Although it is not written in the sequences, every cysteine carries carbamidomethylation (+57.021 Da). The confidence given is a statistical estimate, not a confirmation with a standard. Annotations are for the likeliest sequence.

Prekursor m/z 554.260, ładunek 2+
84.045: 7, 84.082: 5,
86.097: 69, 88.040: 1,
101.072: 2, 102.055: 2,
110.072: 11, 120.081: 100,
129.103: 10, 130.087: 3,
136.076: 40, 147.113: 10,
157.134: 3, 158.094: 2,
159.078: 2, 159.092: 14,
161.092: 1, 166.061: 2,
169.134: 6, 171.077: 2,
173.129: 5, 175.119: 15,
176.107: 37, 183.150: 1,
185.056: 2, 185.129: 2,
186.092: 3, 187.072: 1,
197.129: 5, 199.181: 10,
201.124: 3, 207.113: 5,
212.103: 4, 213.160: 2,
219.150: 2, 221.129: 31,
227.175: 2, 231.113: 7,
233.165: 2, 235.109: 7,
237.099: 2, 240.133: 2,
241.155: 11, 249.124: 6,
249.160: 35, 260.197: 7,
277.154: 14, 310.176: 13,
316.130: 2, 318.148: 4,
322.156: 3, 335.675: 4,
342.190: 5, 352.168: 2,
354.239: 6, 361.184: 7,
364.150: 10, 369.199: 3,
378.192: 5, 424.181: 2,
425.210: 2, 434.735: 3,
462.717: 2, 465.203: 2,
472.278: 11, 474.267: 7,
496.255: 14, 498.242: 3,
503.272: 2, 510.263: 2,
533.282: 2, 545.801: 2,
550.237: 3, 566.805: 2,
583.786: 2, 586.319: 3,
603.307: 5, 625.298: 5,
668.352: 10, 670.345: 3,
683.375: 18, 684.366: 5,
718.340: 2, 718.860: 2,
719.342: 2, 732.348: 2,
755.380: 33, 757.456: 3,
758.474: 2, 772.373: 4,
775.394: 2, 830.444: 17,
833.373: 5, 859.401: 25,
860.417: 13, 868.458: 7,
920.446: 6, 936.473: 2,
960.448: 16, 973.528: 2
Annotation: imm(E-18) at 84.05 | imm(K-17) at 84.08 | imm(E) at 102.06 | imm(F) at 120.08 | y1-18 at 129.10 | y1-17 at 130.09 | imm(Y) at 136.08 | y1 at 147.11 | imm(W) at 159.09 | a2 at 221.13 | b2-18 at 231.11 | b2 at 249.12 | y2 at 310.18 | b3-18 at 318.15 | internal SFE at 364.15 | y3 at 496.26 | y4 at 625.30 | y5 at 772.37 | y6 at 859.40 | y7 at 960.45
Matches:
- FTSFEWYK, probability 0.99
Molecular formula: C56H70N10O14
Theoretical neutral mass: 1106.5073 Da
Share of listed intensity explained: 39%
Cleavages seen: 7 of 7
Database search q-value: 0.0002
Residues whose order the peaks leave open: none

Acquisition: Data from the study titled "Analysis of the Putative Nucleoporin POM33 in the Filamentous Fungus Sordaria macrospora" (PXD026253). The sample was obtained from Sordaria macrospora. Sample conditions: material: mycelium; medium: biomalt maize medium (BMM), liquid; time: 3 days growth; extract: anti-TagRFP-T pulldown, in-gel tryptic digest. The enzyme used for digestion was trypsin. Acquired on Q Exactive HF. The peak lists were processed by MaxQuant, which moves fragments of known charge to their 1+ m/z.